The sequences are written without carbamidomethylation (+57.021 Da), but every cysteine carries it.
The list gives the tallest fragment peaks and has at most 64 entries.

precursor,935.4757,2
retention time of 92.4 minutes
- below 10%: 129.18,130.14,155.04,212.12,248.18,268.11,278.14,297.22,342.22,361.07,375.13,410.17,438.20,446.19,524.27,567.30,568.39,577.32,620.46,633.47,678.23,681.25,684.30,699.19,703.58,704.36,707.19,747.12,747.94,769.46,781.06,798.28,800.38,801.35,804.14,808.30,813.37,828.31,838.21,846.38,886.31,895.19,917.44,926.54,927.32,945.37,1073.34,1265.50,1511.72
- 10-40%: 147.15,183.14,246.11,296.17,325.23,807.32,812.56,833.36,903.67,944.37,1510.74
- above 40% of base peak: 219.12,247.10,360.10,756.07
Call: M[+15.9949]VLPNLLEHETMAEVK (99%)
Modified residues: oxidation on M1
Elemental formula: C81H136N20O26S2
Error: -0.4 ppm
Cleavages seen: 13 of 15
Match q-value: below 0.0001
Species: Mus musculus
Observed mass: 1868.937 Da
Assigned peaks: 147.15 y1; 246.11 y2; 375.13 y3; 446.19 y4; 577.32 y5; 678.23 y6; 807.32 y7; 944.37 y8; 1073.34 y9; 707.19 y12^2; 1510.74 y13; 756.07 y13^2; 812.56 y14^2; 247.10 b2; 360.10 b3; 684.30 b6; 129.18 y1-H2O; 927.32 y8-NH3; 342.22 b3-H2O; 219.12 a2; 769.46 a7; 361.07 b3 isotope; 808.30 y7 isotope; 945.37 y8 isotope; 1511.72 y13 isotope

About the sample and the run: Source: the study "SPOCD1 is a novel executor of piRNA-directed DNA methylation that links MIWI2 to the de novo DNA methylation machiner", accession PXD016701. Species of origin: Mus musculus. Conditions of this sample: material: foetal testis; time: embryonic day 16.5; genotype: Spocd1 HA-tagged (Spocd1HA/+); treatment: benzonase; extract: anti-HA immunoprecipitation. Enzyme used for proteolysis: trypsin. Instrument and fragmentation method: Orbitrap Fusion Lumos, HCD. Fragment masses are of low resolution, good to about 0.5 m/z.